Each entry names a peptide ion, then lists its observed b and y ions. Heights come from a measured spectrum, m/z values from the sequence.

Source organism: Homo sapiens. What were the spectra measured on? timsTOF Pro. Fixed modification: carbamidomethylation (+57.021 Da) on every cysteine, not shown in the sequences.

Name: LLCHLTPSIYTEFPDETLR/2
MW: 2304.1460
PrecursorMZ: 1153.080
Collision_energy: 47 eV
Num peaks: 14
389.25 34 y3
518.29 21 y4
524.26 62 b4
633.32 44 y5
637.35 100 b5
730.37 57 y6
738.40 66 b6
877.44 46 y7
1006.48 50 y8
1035.57 11 b9
1107.53 10 y9
1428.72 21 b12
1567.76 36 y13
1668.81 10 y14

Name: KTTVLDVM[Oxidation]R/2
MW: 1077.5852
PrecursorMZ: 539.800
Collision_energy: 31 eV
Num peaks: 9
230.15 27 b2
421.22 34 y3
430.27 54 b4
536.25 99 y4
649.33 100 y5
658.38 31 b6
748.40 28 y6
849.45 40 y7
950.50 6 y8

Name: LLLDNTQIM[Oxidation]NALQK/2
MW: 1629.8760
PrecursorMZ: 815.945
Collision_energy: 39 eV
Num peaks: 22
227.18 69 b2
275.17 40 y2
340.26 52 b3
388.26 59 y3
455.29 46 b4
459.29 47 y4
569.33 52 b5
573.34 31 y5
670.38 60 b6
720.37 100 y6
798.44 97 b7
833.45 16 y7
911.52 45 b8
961.51 43 y8
1062.56 38 y9
1172.60 44 b10
1176.60 46 y10
1243.64 21 b11
1291.63 28 y11
1356.72 22 b12
1404.72 17 y12
1484.78 8 b13

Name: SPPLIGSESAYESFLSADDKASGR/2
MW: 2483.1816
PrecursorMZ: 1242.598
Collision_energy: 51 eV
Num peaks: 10
390.21 59 y4
395.23 77 b4
508.31 58 b5
518.30 63 y5
633.33 100 y6
819.40 31 y8
868.44 32 b9
906.43 83 y9
939.48 14 b10
1019.51 12 y10

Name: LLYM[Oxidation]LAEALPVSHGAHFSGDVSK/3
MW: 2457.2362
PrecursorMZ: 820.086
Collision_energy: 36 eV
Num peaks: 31
227.18 73 b2
234.14 70 y2
333.21 43 y3
390.24 70 b3
502.74 98 y10 2+
505.26 40 y5
537.27 60 b4
592.29 56 y6
614.79 52 y12 2+
650.36 83 b5
712.85 71 y14 2+
721.40 37 b6
739.36 57 y7
756.40 30 b14 2+
769.39 59 y15 2+
804.91 100 y16 2+
850.44 48 b7
869.43 10 y17 2+
904.95 61 y18 2+
921.48 31 b8
947.46 30 y9
961.49 73 y19 2+
1004.48 68 y10
1034.56 10 b9
1035.01 81 y20 2+
1063.52 70 b20 2+
1113.06 42 b21 2+
1116.54 67 y21 2+
1131.61 43 b10
1141.54 35 y11
1424.69 43 y14

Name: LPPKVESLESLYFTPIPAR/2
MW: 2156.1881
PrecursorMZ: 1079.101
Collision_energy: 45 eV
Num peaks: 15
343.21 46 y3
436.29 28 b4
535.36 31 b5
553.35 27 y5
654.39 29 y6
664.40 19 b6
751.43 6 b7
801.46 14 y7
864.52 12 b8
964.53 25 y8
993.56 25 b9
1077.61 45 y9
1080.59 100 b10
1164.64 15 y10
1503.81 25 b13

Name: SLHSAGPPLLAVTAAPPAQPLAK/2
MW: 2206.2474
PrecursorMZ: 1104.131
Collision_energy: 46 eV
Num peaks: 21
218.15 71 y2
338.18 64 b3
425.21 83 b4
428.29 100 y4
496.25 71 b5
553.27 61 b6
556.35 57 y5
627.38 31 y6
650.33 59 b7
821.49 51 y8
860.46 11 b9
892.53 15 y9
963.56 38 y10
973.55 55 b10
1044.58 11 b11
1064.61 52 y11
1163.68 43 y12
1234.72 44 y13
1244.70 45 b13
1315.74 10 b14
1386.77 27 b15

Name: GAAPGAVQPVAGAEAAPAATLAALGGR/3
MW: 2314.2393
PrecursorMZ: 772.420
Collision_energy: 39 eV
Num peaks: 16
354.18 57 b5
425.21 10 b6
473.28 65 y5
524.28 53 b7
544.32 100 y6
652.34 65 b8
657.40 49 y7
758.45 36 y8
829.49 77 y9
832.46 72 y19 2+
848.46 23 b10
900.53 69 y10
997.58 62 y11
1047.56 44 b13
1068.62 10 y12
1467.79 12 y17

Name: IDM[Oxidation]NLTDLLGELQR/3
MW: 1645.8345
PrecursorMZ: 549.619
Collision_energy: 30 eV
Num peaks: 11
376.15 22 b3
416.26 50 y3
490.20 52 b4
545.30 66 y4
602.33 100 y5
603.28 11 b5
715.41 54 y6
819.36 61 b7
828.49 10 y7
932.44 29 b8
943.52 27 y8

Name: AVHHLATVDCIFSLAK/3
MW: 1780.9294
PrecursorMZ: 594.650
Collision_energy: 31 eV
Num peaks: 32
218.15 38 y2
279.66 44 b5 2+
283.17 35 y5 2+
308.17 34 b3
315.18 22 b6 2+
331.23 38 y3
365.70 60 b7 2+
415.24 22 b8 2+
418.27 49 y4
419.73 45 y7 2+
445.23 63 b4
472.75 40 b9 2+
552.77 54 b10 2+
558.31 60 b5
565.33 100 y5
577.30 30 y10 2+
609.31 18 b11 2+
629.35 43 b6
669.36 23 y12 2+
678.42 49 y6
726.36 26 b13 2+
730.40 43 b7
737.89 20 y13 2+
782.90 23 b14 2+
806.42 15 y14 2+
829.47 11 b8
838.45 32 y7
944.49 25 b9
953.48 38 y8
1052.54 30 y9
1104.53 13 b10
1153.59 39 y10

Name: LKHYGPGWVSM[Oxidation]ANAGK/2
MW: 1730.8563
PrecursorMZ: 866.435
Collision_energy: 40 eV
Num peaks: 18
275.17 100 y3
379.25 67 b3
389.21 72 y4
460.25 43 y5
542.31 10 b4
599.33 65 b5
607.29 46 y6
694.32 48 y7
753.40 25 b7
793.39 69 y8
1036.49 13 y10
1038.55 25 b9
1133.54 44 y11
1190.56 40 y12
1272.62 37 b11
1343.66 22 b12
1353.63 31 y13
1490.68 25 y14

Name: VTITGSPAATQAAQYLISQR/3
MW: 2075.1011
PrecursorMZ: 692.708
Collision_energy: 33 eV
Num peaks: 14
314.21 12 b3
390.21 24 y3
390.22 39 y6 2+
415.26 22 b4
503.29 100 y4
616.38 67 y5
779.44 35 y6
798.44 20 b9
899.48 44 b10
907.50 44 y7
978.54 18 y8
1049.57 22 y9
1278.68 21 y11
1349.72 23 y12

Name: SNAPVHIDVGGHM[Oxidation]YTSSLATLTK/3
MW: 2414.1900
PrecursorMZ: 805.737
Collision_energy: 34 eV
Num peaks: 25
202.08 100 b2
370.17 84 b4
462.29 69 y4
533.33 52 y5
592.79 77 b12 2+
606.30 35 b6
646.41 56 y6
666.31 43 b13 2+
719.38 31 b7
733.45 75 y7
741.87 56 y14 2+
791.40 44 y15 2+
820.48 57 y8
834.41 54 b8
848.91 37 y16 2+
905.46 52 y17 2+
921.53 49 y9
933.48 51 b9
941.94 91 b18 2+
977.46 31 b19 2+
1023.52 62 y19 2+
1027.98 14 b20 2+
1047.52 51 b11
1072.05 78 y20 2+
1084.59 32 y10